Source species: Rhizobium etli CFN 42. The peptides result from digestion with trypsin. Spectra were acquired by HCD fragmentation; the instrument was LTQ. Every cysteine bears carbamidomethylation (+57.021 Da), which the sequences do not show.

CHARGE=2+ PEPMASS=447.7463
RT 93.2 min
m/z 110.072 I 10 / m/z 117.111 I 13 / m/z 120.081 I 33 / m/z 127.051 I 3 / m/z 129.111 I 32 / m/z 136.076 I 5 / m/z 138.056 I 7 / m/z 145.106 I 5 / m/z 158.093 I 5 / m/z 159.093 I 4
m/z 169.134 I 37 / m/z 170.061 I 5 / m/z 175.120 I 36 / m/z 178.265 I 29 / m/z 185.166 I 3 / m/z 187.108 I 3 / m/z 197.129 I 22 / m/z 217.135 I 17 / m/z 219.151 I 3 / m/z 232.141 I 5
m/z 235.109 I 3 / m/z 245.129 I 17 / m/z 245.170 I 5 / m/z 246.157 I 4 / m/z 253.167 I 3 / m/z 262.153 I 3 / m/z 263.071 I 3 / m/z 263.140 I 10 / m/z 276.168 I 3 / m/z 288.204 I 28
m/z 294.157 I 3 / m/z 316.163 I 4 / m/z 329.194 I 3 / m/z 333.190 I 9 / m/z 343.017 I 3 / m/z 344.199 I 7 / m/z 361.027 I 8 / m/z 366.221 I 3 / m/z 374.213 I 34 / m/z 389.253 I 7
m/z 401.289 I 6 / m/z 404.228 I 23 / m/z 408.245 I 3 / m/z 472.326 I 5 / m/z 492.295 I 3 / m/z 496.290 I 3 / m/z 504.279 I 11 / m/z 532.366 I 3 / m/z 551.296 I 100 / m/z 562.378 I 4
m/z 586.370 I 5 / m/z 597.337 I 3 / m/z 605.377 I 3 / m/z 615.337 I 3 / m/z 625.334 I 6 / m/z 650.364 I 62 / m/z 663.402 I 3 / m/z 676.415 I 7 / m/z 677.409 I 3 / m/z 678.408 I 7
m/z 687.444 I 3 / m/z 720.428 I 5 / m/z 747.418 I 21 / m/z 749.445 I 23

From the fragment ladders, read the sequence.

Precursor m/z = 447.7463, charge = 2+, neutral mass = 893.478 Da.

From a start of water plus a proton (19.018), the y ions read from the C-terminal end:
y1 175.120: +156.102 = R
y2 232.141: +57.021 = G
y3 333.190: +101.049 = T
y4 404.228: +71.038 = A
y5 551.296: +147.068 = F
y6 650.364: +99.068 = V
y7 747.418: +97.054 = P
The last y ion falls 147.07 short of MH+, which corresponds to F

b ladder (N-terminus first), start = proton (1.007):
b2 245.129: +244.122 = a gap consistent with F + P, or L/I + M
b3 344.199: +99.070 = V

Match: FPVFATGR, calculated mass 893.476 Da.

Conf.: 0.99
Fragment annotation:
  551.296 y5
  650.364 y6
  169.134 int. PV-CO
  175.120 y1
  374.213 y7++
  120.081 Imm-F
  404.228 y4
  197.129 int. PV
  747.418 y7
  245.129 b2
  217.135 a2
  333.190 y3
  344.199 b3
  158.093 y1-NH3
  232.141 y2
  316.163 y3-NH3
Likely interfering peptide: LRPEEMNALLR, charge 3, m/z 447.92; its peaks: y2 288.204, y3 401.289, y4 472.326, b4 496.290, y5 586.370, b5 625.334